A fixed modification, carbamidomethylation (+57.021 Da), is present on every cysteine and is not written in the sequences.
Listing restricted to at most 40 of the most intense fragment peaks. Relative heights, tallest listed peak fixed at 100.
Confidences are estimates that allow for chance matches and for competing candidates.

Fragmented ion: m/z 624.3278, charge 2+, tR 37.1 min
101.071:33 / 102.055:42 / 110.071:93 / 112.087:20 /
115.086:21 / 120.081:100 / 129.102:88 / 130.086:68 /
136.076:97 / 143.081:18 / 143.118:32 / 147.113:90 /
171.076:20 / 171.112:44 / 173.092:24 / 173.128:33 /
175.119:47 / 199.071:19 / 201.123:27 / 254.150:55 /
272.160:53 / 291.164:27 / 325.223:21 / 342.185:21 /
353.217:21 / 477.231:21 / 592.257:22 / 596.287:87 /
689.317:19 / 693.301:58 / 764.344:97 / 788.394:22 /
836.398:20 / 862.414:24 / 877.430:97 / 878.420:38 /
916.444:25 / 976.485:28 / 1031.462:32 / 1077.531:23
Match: VATVLATDADSGK (confidence 99%)
Modifications: none | Intensity explained: 53% | Cleavages seen: 9 of 12 | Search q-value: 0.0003 | Source protein: Protocadherin-7 (PCDH7, O60245) | Species: Homo sapiens | Precursor neutral mass: 1246.641 Da | Order taken from the database: V1-A2, A9-D10, S11-G12
Explained peaks:
y1-H2O: 129.102
y1-NH3: 130.086
a2: 143.118
y1: 147.113
b2: 171.112
internal AT: 173.092
internal TV-CO: 173.128
internal TV: 201.123
b3-H2O: 254.150
b3: 272.160
y3: 291.164
b4-H2O: 353.217
y5: 477.231
y6: 592.257
y7: 693.301
y8: 764.344
y9: 877.430
y10: 976.485
y11: 1077.531

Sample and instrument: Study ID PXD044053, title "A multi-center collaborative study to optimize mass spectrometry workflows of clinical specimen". The sample comes from Homo sapiens. Proteins were subjected to digestion with trypsin. Peptides were fragmented with HCD.